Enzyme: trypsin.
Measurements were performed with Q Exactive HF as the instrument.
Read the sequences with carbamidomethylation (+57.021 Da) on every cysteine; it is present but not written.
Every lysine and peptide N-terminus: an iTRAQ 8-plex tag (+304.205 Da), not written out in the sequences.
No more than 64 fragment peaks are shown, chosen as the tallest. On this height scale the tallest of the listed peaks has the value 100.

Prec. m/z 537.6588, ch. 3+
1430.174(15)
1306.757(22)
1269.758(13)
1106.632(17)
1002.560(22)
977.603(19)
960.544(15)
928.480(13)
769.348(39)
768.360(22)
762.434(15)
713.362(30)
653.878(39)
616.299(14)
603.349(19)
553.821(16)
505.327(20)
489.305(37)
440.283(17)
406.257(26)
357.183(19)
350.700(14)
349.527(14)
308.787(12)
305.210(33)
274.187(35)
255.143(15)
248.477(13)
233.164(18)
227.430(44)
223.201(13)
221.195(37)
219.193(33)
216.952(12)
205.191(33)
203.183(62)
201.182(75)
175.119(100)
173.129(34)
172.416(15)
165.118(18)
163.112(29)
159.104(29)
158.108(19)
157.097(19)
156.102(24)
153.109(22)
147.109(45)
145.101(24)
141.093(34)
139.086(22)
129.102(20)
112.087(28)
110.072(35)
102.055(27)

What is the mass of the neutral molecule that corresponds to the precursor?
Applying (m/z − 1.00728) × 3 yields 1609.955 Da.

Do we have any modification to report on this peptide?
No modification to report.

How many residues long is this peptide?
Number of residues: 9.

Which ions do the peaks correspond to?
  175.12 y1 +R
  977.60 y6
  489.31 y6(2+)
  1106.63 y7 +E
  553.82 y7(2+)
  603.35 y8(2+) +V
  406.26 b1 +T
  505.33 b2 +V
  762.43 b5 +EGA
  102.06 E immonium
  112.09 R-NH3 immonium
  305.21 intact tag

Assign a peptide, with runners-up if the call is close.
TVEGALKER - strong